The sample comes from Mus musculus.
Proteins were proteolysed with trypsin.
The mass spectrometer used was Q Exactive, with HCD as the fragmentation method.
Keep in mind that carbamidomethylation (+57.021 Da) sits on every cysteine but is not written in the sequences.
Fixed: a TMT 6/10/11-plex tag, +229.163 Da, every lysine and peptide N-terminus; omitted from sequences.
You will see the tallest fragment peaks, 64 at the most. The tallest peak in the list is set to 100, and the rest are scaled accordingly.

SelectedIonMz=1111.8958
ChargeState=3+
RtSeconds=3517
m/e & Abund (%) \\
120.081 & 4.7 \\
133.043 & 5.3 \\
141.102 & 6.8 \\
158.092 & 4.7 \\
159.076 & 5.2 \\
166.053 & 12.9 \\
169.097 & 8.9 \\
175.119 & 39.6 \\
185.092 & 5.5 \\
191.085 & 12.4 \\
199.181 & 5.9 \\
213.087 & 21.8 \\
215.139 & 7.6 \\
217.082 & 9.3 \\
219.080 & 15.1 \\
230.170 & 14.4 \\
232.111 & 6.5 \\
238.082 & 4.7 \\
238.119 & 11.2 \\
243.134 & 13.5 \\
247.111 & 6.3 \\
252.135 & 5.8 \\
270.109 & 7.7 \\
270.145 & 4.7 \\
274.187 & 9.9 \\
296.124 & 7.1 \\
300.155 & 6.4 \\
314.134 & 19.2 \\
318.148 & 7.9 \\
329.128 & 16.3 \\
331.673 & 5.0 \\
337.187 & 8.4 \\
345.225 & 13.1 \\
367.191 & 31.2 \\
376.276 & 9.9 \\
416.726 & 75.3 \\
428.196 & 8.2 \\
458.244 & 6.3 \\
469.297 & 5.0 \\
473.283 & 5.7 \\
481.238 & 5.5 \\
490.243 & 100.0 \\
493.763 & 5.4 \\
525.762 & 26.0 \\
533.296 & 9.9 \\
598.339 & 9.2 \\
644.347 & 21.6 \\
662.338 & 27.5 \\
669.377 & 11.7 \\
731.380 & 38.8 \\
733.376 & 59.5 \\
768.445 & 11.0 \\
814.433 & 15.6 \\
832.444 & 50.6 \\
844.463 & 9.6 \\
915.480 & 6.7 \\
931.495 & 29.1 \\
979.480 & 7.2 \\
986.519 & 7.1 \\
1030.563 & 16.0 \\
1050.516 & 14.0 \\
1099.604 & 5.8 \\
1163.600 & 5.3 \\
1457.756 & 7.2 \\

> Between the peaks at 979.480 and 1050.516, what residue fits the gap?
Spacing 71.036 -> alanine (A), residue mass 71.037.

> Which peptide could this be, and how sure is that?
1) M[Oxidation]GVEAVM[Oxidation]ALLEGTPDTPACVVSLSGNQAVR: 0.99

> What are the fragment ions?
733.376  b5
832.444  b6
175.119  y1
731.380  y7
931.495  y9
662.338  b4
644.347  y6
314.134  int. TPD
329.128  int. PAC
1030.563  y10
814.433  b6-H2O
230.170  cleaved tag
1050.516  b8
345.225  y3
669.377  b5-CH4SO
768.445  b6-CH4SO
533.296  b3
274.187  y2
844.463  y8
598.339  b4-CH4SO
428.196  int. PACV
318.148  int. AVM[Oxidation]
979.480  b7
1457.756  y14
296.124  int. TPD-H2O
986.519  b8-CH4SO
915.480  b7-CH4SO
300.155  int. VEA
1099.604  b9-CH4SO
252.135  int. TPA-H2O
473.283  y4
133.043  imm(C(cam))
1163.600  b9
469.297  b3-CH4SO
158.092  y1-NH3
270.145  int. TPA

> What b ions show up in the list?
b3, b4, b5, b6, b7, b8 and b9.

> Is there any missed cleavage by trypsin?
Missed cleavages: none.